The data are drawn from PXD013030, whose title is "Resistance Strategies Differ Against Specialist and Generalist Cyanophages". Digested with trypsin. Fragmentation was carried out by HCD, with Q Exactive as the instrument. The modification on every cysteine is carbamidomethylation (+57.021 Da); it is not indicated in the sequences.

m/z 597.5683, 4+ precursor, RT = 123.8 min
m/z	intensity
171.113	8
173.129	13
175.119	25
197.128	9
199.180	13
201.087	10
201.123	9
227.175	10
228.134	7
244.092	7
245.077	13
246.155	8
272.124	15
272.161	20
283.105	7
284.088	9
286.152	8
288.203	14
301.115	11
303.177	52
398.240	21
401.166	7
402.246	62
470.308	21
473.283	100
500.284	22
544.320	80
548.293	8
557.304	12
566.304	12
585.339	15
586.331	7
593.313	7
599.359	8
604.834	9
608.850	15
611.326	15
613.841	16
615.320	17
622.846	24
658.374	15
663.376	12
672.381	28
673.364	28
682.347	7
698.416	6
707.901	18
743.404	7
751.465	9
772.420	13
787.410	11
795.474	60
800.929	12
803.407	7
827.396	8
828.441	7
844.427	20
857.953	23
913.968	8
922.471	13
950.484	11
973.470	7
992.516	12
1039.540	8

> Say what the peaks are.
y1 +R (175.119) | y2 +A (246.155) | y3 +G (303.177) | y4 +V (402.246) | y5 +A (473.283) | y6 +A (544.320) | y7 +E (673.364) | y8 +N (787.410) | y9 +G (844.427) | y10 +E (973.470) | b4 (470.308) | b5 +N(deam) (585.339) | b10^2+ (566.304) | b11^2+ +I (622.846) | b12^2+ +V (672.381) | b13^2+ +A (707.901) | b14^2+ +E (772.420) | b15^2+ +G (800.929) | b16^2+ +N (857.953) | b17^2+ +E (922.471) | b17^3+ (615.320) | y3-NH3 (286.152) | y9-NH3 (827.396) | b10-H2O^2+ (557.304) | b11-H2O^2+ (613.841) | b12-H2O^2+ (663.376) | b17-NH3^2+ (913.968) | precursor-NH3^4+ (593.313) | int. VA (171.113) | int. VT-CO (173.129) | int. AE (201.087) | int. VT (201.123) | int. AVG (228.134) | int. NE (244.092) | int. EAA (272.124) | int. EGN-H2O (283.105) | int. EGN (301.115)

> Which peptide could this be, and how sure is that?
RVTIN(deam)KDTTTIVAEGNEAAVGAR
Confidence in the match: secure

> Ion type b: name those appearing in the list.
b4, b5, b10, b11, b12, b13, b14, b15, b16 and b17.

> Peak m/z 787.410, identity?
Identity of m/z 787.410: y8 - the last 8 residues (NEAAVGAR), charge 1+.